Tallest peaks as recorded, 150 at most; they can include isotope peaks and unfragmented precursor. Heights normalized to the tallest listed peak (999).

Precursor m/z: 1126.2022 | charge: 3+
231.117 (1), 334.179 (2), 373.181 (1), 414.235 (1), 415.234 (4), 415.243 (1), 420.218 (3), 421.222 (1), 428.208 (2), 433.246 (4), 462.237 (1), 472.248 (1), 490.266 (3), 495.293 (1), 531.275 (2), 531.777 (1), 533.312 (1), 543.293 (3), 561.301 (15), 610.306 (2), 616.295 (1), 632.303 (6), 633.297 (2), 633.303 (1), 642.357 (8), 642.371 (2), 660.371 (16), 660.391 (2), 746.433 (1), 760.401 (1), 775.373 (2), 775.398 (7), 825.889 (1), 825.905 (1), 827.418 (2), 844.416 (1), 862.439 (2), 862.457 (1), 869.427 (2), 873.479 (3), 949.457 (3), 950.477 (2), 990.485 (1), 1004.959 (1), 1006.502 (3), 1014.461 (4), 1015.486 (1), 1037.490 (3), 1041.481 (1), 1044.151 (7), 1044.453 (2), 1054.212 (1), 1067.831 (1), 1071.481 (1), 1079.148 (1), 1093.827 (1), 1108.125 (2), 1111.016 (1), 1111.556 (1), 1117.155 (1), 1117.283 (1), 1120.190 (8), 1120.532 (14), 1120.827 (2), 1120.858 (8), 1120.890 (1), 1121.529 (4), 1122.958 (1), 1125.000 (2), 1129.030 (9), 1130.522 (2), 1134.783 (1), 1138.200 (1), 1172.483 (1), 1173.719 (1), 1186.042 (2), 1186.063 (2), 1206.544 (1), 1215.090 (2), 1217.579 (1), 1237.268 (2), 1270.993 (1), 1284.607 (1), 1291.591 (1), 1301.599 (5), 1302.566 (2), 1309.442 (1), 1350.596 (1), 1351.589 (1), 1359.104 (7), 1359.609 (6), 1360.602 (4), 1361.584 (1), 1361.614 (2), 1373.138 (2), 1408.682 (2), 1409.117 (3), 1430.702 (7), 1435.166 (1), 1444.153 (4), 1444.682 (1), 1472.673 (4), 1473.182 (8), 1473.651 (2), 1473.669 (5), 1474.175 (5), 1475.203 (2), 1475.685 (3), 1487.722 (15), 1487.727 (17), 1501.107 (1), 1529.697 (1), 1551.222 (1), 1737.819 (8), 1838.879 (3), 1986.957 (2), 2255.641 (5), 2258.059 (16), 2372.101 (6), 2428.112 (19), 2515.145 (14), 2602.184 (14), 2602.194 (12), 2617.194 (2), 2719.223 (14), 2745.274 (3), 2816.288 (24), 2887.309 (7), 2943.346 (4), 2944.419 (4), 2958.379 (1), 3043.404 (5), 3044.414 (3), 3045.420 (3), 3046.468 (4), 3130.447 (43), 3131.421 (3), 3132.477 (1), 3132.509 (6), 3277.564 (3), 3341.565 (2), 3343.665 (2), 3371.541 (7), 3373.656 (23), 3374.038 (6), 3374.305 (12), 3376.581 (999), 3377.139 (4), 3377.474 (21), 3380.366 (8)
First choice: VFSVGAVDSSGNPSSFTSYGPNSAGMIKPDGSTR
Match probability: 0.60
Alternative assignments: another sequence or form, 0.40
Assignments: {"420.218": "y4", "632.303": "y6", "760.401": "y7", "873.479": "y8", "531.275": "y10²⁺", "610.306": "y12²⁺", "1430.702": "y14", "1487.727": "y15", "825.905": "y16²⁺", "1737.819": "y17", "869.427": "y17²⁺", "1838.879": "y18", "1129.030": "y22²⁺", "1186.042": "y23²⁺", "2428.112": "y24", "2515.145": "y25", "2602.184": "y26", "1301.599": "y26²⁺", "1359.104": "y27²⁺", "2816.288": "y28", "2887.309": "y29", "1444.153": "y29²⁺", "1472.673": "y30²⁺", "3043.404": "y31", "3130.447": "y32", "1044.151": "y32³⁺", "334.179": "b3", "433.246": "b4", "490.266": "b5", "561.301": "b6", "660.371": "b7", "775.398": "b8", "862.439": "b9", "949.457": "b10", "1217.579": "b13", "2617.194": "b27", "2745.274": "b28", "1373.138": "b28²⁺", "1551.222": "b32²⁺", "1350.596": "y27-NH3²⁺", "1435.166": "y29-H2O²⁺", "415.234": "b4-H2O", "472.248": "b5-H2O", "543.293": "b6-H2O", "642.357": "b7-H2O", "844.416": "b9-H2O", "533.312": "a6", "1120.190": "precursor-H2O³⁺", "3376.581": "precursor", "421.222": "y4 M+1", "531.777": "y10²⁺ M+1", "633.303": "y6 M+1", "1120.532": "precursor-H2O³⁺ M+1", "1120.858": "precursor-H2O³⁺ M+2", "1359.609": "y27²⁺ M+1", "1473.182": "y30²⁺ M+1", "3044.414": "y31 M+1", "3045.420": "y31 M+2"}

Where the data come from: Source species: Chryseobacterium nematophagum. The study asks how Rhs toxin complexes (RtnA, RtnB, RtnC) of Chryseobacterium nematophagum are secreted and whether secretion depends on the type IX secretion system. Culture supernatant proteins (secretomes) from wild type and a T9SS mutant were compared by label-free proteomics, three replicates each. Sample conditions: material: culture supernatant (secreted proteins); genotype: wild type; time: overnight culture; extract: TCA precipitation. The protease used was trypsin. Instrument = timsTOF HT.